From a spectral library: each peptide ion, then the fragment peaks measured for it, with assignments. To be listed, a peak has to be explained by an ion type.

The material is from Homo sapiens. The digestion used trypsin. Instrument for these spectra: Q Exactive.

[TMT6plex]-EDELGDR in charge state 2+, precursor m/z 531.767
112.087 19 R-NH3 immonium
158.092 35 y1-NH3
175.119 100 y1
230.170 50 intact tag
273.119 6 y2-NH3
330.141 5 y3-NH3
331.217 6 a1
359.213 8 b1
460.251 14 y4
474.239 35 b2
575.287 14 a3
589.294 17 y5
603.282 35 b3
688.368 6 a4
716.368 6 b4
773.387 4 b5
888.420 11 b6
Probability: 0.98

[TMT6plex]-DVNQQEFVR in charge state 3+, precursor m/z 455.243
112.087 5 R-NH3 immonium
120.081 37 F immonium
158.092 14 y1-NH3
175.119 52 y1
219.149 10 internal FV-CO
230.170 15 intact tag
240.097 6 internal QE-H2O
247.144 3 internal FV
249.123 8 internal EF-CO
257.160 10 y2-NH3
258.108 3 internal QE
274.187 19 y2
277.118 5 internal EF
345.196 100 b1
404.228 4 y3-NH3
416.270 26 a2
421.255 24 y3
444.264 46 b2
530.312 7 a3
532.286 11 y4-H2O
550.297 22 y4
558.307 26 b3
658.370 3 a4
661.328 7 y5-NH3
669.339 5 b4-NH3
678.355 7 y5
686.365 4 b4
789.387 3 y6-NH3
Probability: 0.99